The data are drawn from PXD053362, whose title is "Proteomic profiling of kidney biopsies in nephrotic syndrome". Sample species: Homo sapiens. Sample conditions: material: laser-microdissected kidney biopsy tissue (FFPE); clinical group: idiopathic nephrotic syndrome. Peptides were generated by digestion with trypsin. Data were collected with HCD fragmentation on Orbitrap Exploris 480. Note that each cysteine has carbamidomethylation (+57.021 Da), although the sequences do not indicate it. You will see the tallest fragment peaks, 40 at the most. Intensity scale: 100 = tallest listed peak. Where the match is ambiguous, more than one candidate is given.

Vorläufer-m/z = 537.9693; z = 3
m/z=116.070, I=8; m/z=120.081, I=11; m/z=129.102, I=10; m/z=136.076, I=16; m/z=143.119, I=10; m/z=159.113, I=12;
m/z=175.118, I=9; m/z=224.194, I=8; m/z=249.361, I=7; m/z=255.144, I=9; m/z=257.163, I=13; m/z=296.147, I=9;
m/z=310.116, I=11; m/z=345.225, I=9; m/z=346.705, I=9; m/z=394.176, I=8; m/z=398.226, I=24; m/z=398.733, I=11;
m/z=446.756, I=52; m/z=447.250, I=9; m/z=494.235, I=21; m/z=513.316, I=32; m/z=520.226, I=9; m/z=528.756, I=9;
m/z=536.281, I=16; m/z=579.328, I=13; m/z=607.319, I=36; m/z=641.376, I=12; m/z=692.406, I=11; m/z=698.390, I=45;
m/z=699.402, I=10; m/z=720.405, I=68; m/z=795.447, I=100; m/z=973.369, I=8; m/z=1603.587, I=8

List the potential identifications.
ALGHDLLPPGGAPAGLR
Est. probability: 0.99
Could also be: none found

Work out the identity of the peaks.
175.118 [y1], 257.163 [y5++], 310.116 [GHD internal], 345.225 [y3], 398.226 [y9++], 446.756 [y10++], 494.235 [b5], 513.316 [y5], 579.328 [a6], 607.319 [b6], 641.376 [y7], 692.406 [a7], 698.390 [y8], 720.405 [b7], 795.447 [y9]

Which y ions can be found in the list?
y1, y3, y5, y7, y8, y9 and y10.